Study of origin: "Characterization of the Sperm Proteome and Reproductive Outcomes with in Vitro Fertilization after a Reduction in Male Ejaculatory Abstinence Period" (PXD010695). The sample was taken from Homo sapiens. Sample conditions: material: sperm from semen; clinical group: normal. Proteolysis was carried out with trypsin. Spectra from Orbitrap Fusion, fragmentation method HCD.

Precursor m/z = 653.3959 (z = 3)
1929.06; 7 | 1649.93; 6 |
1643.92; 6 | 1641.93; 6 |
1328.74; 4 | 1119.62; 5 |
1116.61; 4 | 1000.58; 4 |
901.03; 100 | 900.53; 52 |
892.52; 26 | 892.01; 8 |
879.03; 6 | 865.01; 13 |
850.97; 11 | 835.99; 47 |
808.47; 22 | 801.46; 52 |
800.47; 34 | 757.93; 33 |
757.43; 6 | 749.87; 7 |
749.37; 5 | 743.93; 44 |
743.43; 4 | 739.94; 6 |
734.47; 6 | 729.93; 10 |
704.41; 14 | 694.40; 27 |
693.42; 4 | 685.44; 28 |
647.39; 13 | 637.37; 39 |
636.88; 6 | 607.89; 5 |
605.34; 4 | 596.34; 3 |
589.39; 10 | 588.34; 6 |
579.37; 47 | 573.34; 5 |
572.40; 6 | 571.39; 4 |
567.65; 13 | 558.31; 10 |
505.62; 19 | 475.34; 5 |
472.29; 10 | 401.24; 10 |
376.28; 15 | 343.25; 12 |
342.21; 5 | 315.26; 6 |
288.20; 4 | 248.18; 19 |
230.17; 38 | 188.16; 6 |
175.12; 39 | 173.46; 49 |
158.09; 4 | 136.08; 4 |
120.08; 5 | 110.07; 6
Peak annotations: 158.09 (y1-NH3), 175.12 (y1), 230.17 (whole tag), 288.20 (y2), 315.26 (a1), 342.21 (y3-NH3), 343.25 (b1), 472.29 (b2), 571.39 (y5), 573.34 (b3), 579.37 (y8++), 636.88 (y9++), 637.37 (b7++), 647.39 (p-H2O+++), 685.44 (y6), 693.42 (y10++), 694.40 (b8++), 743.93 (b9++), 800.47 (y7), 801.46 (b5), 808.47 (y12++), 835.99 (b11++), 892.52 (b12++)
Shortlist: {"[+229.1629]-LETLDK[+229.1629]N[+0.9840]NVLAIR": 0.99}
Mods: a TMT 6/10/11-plex tag on the N-terminus, a TMT 6/10/11-plex tag on K6 and deamidation on N7
Source protein: Olfactomedin-4 (OLFM4, Q6UX06)
Residues: 201-213
Organism: Homo sapiens